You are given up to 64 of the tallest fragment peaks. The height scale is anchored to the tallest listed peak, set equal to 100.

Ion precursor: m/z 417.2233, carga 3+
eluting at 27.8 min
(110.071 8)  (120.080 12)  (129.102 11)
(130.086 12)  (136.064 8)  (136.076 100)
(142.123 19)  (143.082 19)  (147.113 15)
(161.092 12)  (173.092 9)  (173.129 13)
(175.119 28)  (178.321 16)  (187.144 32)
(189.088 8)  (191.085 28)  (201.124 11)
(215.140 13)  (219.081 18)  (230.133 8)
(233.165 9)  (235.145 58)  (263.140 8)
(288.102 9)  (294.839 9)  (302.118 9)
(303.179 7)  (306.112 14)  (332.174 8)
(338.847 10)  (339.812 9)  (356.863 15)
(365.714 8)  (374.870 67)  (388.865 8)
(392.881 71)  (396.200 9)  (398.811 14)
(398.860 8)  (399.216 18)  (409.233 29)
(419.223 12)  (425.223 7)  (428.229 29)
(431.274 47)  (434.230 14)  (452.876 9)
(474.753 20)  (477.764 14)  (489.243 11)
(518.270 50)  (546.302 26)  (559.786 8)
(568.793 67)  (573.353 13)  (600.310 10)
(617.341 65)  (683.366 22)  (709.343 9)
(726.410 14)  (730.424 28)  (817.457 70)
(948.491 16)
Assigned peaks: 147.113 -> y1; 431.274 -> y3; 546.302 -> y4; 617.341 -> y5; 730.424 -> y6; 365.714 -> y6++; 817.457 -> y7; 409.233 -> y7++; 948.491 -> y8; 474.753 -> y8++; 518.270 -> y9++; 568.793 -> y10++; 215.140 -> b2; 129.102 -> y1-H2O; 130.086 -> y1-NH3; 600.310 -> y5-NH3; 559.786 -> y10-H2O++; 187.144 -> a2; 288.102 -> int(SMS-H2O); 306.112 -> int(SMS)
Match: ITSMSIADQRK
Conf.: almost certain, 99%
Formula: C51H92N16O18S
Theoretical neutral mass: 1248.6496 Da
Explained intensity: 40%
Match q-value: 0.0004
Residues whose order the peaks leave open: Q9-R10

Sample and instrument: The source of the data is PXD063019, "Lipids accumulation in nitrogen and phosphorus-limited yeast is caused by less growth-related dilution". Species listed for the study: Yarrowia lipolytica and Rhodotorula toruloides. Conditions of this sample: strain: IFO0880; material: cells; method: label-free data-dependent acquisition, Orbitrap Fusion Lumos. Peptides were generated by digestion with trypsin. The data were collected using HCD fragmentation.